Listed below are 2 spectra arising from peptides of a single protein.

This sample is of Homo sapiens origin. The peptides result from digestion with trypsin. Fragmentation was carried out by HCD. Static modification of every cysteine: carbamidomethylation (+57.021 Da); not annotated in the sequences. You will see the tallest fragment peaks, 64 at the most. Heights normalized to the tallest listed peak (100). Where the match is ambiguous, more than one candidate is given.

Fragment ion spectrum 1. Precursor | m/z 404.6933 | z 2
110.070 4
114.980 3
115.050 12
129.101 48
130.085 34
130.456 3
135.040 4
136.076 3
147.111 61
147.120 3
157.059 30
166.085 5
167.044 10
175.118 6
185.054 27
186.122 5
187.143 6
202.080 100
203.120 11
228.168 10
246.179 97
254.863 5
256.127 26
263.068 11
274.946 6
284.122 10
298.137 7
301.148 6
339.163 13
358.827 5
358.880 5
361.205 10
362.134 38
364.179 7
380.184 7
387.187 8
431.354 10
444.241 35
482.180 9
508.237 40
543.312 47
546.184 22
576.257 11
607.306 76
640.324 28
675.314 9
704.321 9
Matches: {"SNVM(ox)DVK": "99%"}
Assigned peaks: 129.101 (y1-H2O), 130.085 (y1-NH3), 147.111 (y1), 185.054 (b2-NH3), 202.080 (b2), 228.168 (y2-H2O), 246.179 (y2), 263.068 (int(M(ox)D)), 284.122 (b3-NH3), 301.148 (b3), 361.205 (y3), 362.134 (int(VM(ox)D)), 444.241 (y4-CH4SO), 508.237 (y4), 543.312 (y5-CH4SO), 546.184 (b5-NH3), 607.306 (y5), 704.321 (y6-NH3)

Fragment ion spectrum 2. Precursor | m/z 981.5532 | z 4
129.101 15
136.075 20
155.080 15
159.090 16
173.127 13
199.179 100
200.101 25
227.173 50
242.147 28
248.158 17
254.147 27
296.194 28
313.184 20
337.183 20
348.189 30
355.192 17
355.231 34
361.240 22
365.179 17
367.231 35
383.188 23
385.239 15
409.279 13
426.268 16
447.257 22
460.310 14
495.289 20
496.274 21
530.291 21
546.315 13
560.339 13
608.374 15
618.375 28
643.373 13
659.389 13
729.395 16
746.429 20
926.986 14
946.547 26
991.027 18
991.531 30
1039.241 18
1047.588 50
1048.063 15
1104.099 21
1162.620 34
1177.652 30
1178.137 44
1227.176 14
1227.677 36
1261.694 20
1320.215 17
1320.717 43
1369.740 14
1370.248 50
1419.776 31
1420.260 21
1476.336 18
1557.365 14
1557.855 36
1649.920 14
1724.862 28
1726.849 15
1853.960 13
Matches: {"LLQASILAYLVVWVFLIKKGYQDVDTSLQSAVITK": "99%"}
Assigned peaks: 129.101 (y1-H2O), 136.075 (imm Y), 159.090 (imm W), 199.179 (a2), 200.101 (int(QA)), 227.173 (b2), 242.147 (int(LQ)), 248.158 (y2), 313.184 (int(LQA)), 348.189 (int(LAY)), 355.231 (b3), 361.240 (y3), 385.239 (int(ASIL)), 426.268 (b4), 447.257 (int(AYLV)), 460.310 (y4), 495.289 (b5-H2O), 496.274 (b5-NH3), 608.374 (b6-H2O), 618.375 (y6), 729.395 (y7-NH3), 746.429 (y7), 926.986 (y17^2), 946.547 (y9), 991.027 (y18^2), 991.531 (y18^2 13C), 1047.588 (y10), 1104.099 (y20^2), 1162.620 (y11), 1177.652 (y21^2), 1227.176 (y22^2), 1227.677 (y22^2 13C), 1261.694 (y12), 1320.215 (y23^2), 1320.717 (y23^2 13C), 1369.740 (y24^2), 1557.365 (y27^2), 1557.855 (y27^2 13C), 1724.862 (y16)

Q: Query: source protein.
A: P2X purinoceptor 5 (P2RX5, Q93086).

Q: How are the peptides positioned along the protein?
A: LLQASILAYLVVWVFLIKKGYQDVDTSLQSAVITK (35-69), SNVMDVK (206-212).

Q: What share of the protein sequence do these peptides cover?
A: In residues: 42 of 444, or 9%.